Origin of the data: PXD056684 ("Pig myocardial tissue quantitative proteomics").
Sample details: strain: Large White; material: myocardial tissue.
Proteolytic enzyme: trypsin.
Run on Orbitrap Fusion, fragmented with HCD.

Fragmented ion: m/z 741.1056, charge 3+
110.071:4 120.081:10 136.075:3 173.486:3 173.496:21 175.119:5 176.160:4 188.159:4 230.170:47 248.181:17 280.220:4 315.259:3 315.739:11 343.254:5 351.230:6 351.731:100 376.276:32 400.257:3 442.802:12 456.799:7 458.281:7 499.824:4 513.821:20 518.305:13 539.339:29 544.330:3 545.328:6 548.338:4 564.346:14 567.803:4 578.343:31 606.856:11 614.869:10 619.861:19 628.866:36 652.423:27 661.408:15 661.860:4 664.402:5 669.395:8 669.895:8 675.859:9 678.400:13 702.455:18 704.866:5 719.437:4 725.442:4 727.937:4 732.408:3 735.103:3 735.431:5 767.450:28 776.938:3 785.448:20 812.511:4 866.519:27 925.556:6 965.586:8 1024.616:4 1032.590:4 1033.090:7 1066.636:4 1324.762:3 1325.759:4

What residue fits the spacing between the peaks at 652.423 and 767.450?
The gap is 115.027, which matches aspartate (D), residue mass 115.027.

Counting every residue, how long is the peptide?
Residue count: 13.

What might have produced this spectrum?
[TMT6plex]-K[TMT6plex]DPLNETVVDLYK[TMT6plex] (confident, 99%)

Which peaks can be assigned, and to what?
136.075 immonium Y
230.170 intact tag
351.731 b2^2
376.276 y1
400.257 b3^2
456.799 b4^2
513.821 b5^2
539.339 y2
578.343 b6^2
619.861 b7-H2O^2
628.866 b7^2
652.423 y3
669.395 b8-H2O^2
669.895 b8-H2O^2 M+1
678.400 b8^2
702.455 b2
727.937 b9^2
735.103 p-H2O^3
735.431 p-NH3^3
767.450 y4
776.938 b10-NH3^2
785.448 b10^2
866.519 y5
965.586 y6
1066.636 y7

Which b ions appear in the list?
b2, b3, b4, b5, b6, b7, b8, b9 and b10.

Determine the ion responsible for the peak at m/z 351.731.
At m/z 351.731 the ion is b2^2, which denotes the first 2 residues (KD), charge 2+.

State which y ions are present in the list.
y1, y2, y3, y4, y5, y6 and y7.

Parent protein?
Myosin-7 (MYH7, P79293), residues 598 to 610; it is shared, with other genes numbering 15.